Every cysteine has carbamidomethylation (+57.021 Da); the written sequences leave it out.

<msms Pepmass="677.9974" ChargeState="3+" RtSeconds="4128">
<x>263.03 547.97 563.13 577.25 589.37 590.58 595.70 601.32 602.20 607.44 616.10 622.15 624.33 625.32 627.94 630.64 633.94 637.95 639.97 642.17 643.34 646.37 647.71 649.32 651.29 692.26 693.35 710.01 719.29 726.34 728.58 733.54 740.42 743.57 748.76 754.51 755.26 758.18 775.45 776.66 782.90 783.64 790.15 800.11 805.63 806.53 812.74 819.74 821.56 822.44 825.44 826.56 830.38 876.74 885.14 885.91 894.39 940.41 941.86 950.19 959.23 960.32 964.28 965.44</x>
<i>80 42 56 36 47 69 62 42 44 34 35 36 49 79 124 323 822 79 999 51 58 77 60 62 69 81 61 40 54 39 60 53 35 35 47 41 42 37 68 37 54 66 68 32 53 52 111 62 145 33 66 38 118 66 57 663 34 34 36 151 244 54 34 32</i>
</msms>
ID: DFTRGN(deam)GTGGKSIYGEKFP (likely)
Neutral mass: 2030.970 Da
Annotated peaks: 740.42 (y6+); 940.41 (y8+); 692.26 (b6+); 964.28 (b10+); 821.56 (b16++); 639.97 (y18+++ or b18+++); 812.74 (b16-H2O++ or b16-NH3++); 885.91 (y17++ or b17++); 950.19 (b18-H2O++ or y18-H2O++); 959.23 (y18++ or b18++)

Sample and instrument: Sample source (organism): Schizosaccharomyces pombe OY26. Recorded for this sample: strain: oy26; material: whole cell lysate; extract: in-gel digest with AspN. Protease: Asp-N. Fragment spectra were generated by CID and measured on LTQ Orbitrap Elite. Expect fragment mass errors of up to 0.5 m/z.